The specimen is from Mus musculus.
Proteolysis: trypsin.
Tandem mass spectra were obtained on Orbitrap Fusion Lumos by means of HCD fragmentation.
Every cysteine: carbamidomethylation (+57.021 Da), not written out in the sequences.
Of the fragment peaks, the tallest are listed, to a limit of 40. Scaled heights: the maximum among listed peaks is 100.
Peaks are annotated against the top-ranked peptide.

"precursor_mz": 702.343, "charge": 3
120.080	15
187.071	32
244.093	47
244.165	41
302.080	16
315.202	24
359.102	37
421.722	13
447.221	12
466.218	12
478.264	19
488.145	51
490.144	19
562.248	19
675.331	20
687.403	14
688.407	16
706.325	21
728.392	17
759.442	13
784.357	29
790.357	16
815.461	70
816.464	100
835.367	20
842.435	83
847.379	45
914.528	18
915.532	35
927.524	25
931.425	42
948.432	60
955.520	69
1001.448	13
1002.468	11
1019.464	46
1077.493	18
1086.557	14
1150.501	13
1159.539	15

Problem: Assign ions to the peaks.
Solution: [(120.08, "b2-17^2"), (421.72, "b7^2"), (447.22, "y4"), (478.26, "b8^2"), (562.25, "y5"), (675.33, "y6"), (728.39, "b6"), (790.36, "y7"), (842.44, "b7"), (847.38, "y8"), (927.52, "a8"), (948.43, "y9"), (955.52, "b8"), (1001.45, "y10-18"), (1019.46, "y10"), (1086.56, "b9"), (1150.50, "y11")]

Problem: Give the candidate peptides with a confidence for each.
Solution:
#1 VREITENLMATGDLDQDGK	0.99

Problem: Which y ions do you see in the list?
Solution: y4, y5, y6, y7, y8, y9, y10 and y11.

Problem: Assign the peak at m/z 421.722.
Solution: It is b7^2 at m/z 421.722: the first 7 residues (VREITEN), charge 2+.

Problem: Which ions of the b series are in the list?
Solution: b6, b7, b8 and b9.